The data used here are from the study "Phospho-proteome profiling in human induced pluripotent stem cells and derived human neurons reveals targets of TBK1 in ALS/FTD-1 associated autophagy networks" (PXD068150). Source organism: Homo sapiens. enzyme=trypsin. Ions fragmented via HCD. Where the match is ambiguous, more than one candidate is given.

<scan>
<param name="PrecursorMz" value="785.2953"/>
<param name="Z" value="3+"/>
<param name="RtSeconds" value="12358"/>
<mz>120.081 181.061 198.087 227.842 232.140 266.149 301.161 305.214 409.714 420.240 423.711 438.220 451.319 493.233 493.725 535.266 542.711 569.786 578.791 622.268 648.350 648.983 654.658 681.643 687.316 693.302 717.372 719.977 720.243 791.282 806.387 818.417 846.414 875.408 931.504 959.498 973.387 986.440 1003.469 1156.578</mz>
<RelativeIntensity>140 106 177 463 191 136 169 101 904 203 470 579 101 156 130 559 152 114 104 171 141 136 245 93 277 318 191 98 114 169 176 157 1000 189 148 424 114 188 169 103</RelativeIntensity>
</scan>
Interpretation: [+304.2071]-DDIS[+79.9663]EIQS[+79.9663]LAS[+79.9663]DHS[+79.9663]GR (0.98)
Monoisotopic mass: 2352.8639 Da
Explained peaks: 232.140 y2, 420.240 b1, 535.266 b2, 648.350 b3, 301.161 y3-H3PO4, 438.220 y4-H3PO4, 720.243 y6-H3PO4, 791.282 y7-H3PO4, 717.372 b4-H3PO4, 846.414 b5-H3PO4, 959.498 b6-H3PO4, 305.214 tag ion